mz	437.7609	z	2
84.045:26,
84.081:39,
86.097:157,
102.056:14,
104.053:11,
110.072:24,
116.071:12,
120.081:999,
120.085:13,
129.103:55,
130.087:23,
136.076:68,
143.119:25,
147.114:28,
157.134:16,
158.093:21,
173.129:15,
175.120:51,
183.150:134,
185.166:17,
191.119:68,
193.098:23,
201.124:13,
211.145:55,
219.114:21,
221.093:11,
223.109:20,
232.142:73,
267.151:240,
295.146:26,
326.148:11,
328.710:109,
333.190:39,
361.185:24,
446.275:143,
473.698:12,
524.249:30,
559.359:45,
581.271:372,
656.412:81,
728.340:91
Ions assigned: 86.10 = Imm-L/I; 120.08 = Imm-F; 158.09 = y1-NH3; 175.12 = y1; 183.15 = int. PI-CO; 191.12 = a2; 211.15 = int. PI; 219.11 = b2; 328.71 = y6 2+; 333.19 = y3; 446.28 = y4; 559.36 = y5; 656.41 = y6
Top hit: FAPIIGTR - very strong, 98%
Modifications: none | Elemental formula: C41H67N11O10 | Calculated monoisotopic mass: 873.5072 Da | Matched intensity: 59% | Bond coverage: 5 of 7 | Precursor neutral mass: 873.507 Da | Peptide ends: one end was not made by the enzyme

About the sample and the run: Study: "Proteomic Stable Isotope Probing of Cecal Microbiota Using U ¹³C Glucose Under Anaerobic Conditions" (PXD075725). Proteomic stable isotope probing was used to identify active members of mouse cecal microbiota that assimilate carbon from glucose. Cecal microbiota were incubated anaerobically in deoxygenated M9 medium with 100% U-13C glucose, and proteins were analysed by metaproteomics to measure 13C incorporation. Conditions of this sample: organism: mouse cecal microbiota; treatment: 100% U-13C glucose labelling; medium: deoxygenated M9 medium with 0.3 g/L sodium thioglycolate; setting: anaerobic incubation. The digestion used trypsin. The instrument was Orbitrap Fusion Lumos, and the fragmentation method was HCD.